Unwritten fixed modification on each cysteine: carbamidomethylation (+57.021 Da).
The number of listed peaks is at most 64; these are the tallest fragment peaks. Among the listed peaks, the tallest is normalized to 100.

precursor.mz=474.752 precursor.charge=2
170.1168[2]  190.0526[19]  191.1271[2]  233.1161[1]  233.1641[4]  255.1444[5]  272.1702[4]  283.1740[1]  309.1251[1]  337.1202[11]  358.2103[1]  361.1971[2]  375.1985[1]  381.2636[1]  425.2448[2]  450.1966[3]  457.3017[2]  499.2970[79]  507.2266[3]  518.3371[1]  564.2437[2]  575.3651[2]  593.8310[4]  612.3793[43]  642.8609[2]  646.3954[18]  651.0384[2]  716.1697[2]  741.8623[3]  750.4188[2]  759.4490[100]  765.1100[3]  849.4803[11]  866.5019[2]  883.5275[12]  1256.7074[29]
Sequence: (+42.01)-M(+15.99)FLGGIPR
Certainty: 99%
Chemical formula: C43H69N11O11S | Monoisotopic mass: 947.4899 Da | Intensity explained: 71% | Backbone bonds with an ion: 6 of 7 | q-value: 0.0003
Matched peaks: 272.1702 [y2]; 499.2970 [y5]; 612.3793 [y6]; 759.4490 [y7]; 190.0526 [b1]; 337.1202 [b2]; 507.2266 [b4]; 564.2437 [b5]; 255.1444 [y2-NH3]; 425.2448 [y4-NH3]; 309.1251 [a2]; 375.1985 [int(FLGG)]

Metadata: The origin of the sample is Physcomitrium patens. The peptides come from proteins digested with trypsin. The instrument in this experiment was LTQ Orbitrap Velos.